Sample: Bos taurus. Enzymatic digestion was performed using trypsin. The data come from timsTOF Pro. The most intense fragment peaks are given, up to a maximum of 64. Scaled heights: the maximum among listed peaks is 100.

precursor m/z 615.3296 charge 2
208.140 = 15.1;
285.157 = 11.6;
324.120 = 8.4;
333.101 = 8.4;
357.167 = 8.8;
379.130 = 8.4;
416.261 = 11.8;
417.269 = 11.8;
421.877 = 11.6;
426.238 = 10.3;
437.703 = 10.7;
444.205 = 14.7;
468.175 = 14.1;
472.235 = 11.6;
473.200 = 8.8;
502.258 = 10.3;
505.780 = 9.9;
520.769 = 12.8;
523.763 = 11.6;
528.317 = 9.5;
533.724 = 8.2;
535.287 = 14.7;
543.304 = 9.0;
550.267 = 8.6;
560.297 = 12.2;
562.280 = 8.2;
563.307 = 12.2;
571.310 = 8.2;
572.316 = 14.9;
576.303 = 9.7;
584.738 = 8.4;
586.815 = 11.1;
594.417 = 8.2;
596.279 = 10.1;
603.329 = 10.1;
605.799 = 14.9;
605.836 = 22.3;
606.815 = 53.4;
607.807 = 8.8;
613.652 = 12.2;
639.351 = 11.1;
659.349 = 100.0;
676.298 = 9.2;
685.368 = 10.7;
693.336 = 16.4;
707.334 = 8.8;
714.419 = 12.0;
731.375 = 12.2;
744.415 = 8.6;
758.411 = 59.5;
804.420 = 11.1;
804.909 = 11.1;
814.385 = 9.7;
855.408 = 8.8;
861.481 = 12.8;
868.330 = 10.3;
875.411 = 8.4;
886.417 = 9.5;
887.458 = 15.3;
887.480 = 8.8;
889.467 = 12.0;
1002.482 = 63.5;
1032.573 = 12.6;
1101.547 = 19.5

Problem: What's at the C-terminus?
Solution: R, that is, arginine.

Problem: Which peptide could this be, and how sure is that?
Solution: KVDEVGGEALGR
Estimated probability: 99%

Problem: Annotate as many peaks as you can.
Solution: 416.261 is y4 | 472.235 is b4 | 571.310 is b5 | 606.815 is prec-NH3^2 | 659.349 is y7 | 758.411 is y8 | 814.385 is b8 | 887.458 is y9 | 1002.482 is y10 | 1101.547 is y11